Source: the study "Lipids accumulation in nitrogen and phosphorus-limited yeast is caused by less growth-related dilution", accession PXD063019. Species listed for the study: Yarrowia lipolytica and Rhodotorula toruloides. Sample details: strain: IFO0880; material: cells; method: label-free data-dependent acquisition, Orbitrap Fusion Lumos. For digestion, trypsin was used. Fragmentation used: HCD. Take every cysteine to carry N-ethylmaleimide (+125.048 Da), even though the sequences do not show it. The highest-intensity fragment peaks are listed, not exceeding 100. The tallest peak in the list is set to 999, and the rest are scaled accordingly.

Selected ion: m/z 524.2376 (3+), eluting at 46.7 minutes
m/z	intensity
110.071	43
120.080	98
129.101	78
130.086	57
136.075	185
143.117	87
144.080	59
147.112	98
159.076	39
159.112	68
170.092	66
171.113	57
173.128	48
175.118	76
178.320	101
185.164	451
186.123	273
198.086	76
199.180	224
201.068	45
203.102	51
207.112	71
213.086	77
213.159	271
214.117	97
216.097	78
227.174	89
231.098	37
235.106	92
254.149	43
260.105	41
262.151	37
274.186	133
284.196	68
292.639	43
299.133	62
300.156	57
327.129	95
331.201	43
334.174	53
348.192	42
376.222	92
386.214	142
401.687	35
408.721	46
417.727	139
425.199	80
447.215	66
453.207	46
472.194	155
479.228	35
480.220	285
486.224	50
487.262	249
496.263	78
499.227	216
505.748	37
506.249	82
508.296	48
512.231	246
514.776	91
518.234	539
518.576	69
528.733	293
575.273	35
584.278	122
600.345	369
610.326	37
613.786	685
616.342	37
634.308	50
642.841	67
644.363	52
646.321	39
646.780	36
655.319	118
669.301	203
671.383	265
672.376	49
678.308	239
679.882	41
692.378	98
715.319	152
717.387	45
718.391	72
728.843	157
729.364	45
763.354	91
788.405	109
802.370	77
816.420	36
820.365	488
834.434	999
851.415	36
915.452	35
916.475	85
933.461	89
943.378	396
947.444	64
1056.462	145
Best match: GGTEGLLCMHNGEK
Conf.: 99%
Could also be: none in contention
PTMs: only the fixed ones
Molecular formula: C64H103N19O23S2
Precursor error: -0.4 ppm
Share of listed intensity explained: 31%
Bonds covered: 9 of 13
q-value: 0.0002
Order taken from the database: G5-L6, N11-E13
Fragment ions: 147.112 y1 +K, 447.215 y4 +NGE, 584.278 y5 +H, 292.639 y5++, 715.319 y6 +M, 943.378 y7 +C, 472.194 y7++, 1056.462 y8 +L, 528.733 y8++, 613.786 y10++ +GL, 678.308 y11++ +E, 728.843 y12++ +T, 486.224 y12+++, 216.097 b3 +GGT, 129.101 y1-H2O, 130.086 y1-NH3, 669.301 y11-H2O++, 198.086 b3-H2O, 327.129 b4-H2O, 610.326 b7-H2O, 518.234 precursor-H2O+++, 284.196 int. GLL, 300.156 int. EGL, 110.071 imm H
Looks chimeric with: LVYALTPNR, 2+, precursor 523.80. Ions: 175.118 y1, 213.159 b2, 376.222 b3, 386.214 y3, 487.262 y4, 600.345 y5, 671.383 y6